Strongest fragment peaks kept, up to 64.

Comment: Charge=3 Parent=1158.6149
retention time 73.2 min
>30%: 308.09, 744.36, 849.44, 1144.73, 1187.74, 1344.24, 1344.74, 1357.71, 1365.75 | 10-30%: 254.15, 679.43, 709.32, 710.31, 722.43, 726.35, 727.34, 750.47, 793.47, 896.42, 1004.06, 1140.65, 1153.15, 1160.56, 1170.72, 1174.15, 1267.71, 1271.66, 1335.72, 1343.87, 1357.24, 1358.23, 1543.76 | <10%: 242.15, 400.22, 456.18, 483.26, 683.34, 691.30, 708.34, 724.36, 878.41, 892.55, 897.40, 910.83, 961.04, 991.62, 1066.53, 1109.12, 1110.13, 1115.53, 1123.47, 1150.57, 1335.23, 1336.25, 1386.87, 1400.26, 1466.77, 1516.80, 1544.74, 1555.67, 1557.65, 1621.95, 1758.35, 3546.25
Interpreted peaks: 254.15 is b3-H2O, 400.22 is b4, 483.26 is b5-H2O, 722.43 is y6, 726.35 is b7-H2O, 727.34 is b7-NH3, 744.36 is b7, 793.47 is y7, 892.55 is y8, 991.62 is y9, 1004.06 is y19++, 1170.72 is y11-NH3, 1174.15 is y23++, 1187.74 is y11, 1357.24 is y27-NH3++, 1365.75 is y27++, 1386.87 is y13
Proposed peptide: ASIQTNEPGTQSGPVGDAVYDAKPVVVAPK(carb)AHVK
Confidence: very low
Observed mass: 3472.823 Da

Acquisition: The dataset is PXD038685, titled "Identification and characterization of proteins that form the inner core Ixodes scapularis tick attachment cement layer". Species listed for the study: Ixodes scapularis and Oryctolagus cuniculus. The study identifies proteins forming the inner core layer of Ixodes scapularis attachment cement, aiming to find targets whose disruption would prevent tick feeding. Cement was isolated by laser-capture microdissection from cryosections of rabbit skin biopsies at sites where adult female ticks had been attached for 6 h or 24 h, and proteins were identified by LC-MS/MS, with unfed tick mouthparts used for comparison. The sample: extract: urea protein extract, trypsin digest. Enzymatic digestion was performed using trypsin. Which instrument? Q Exactive HF.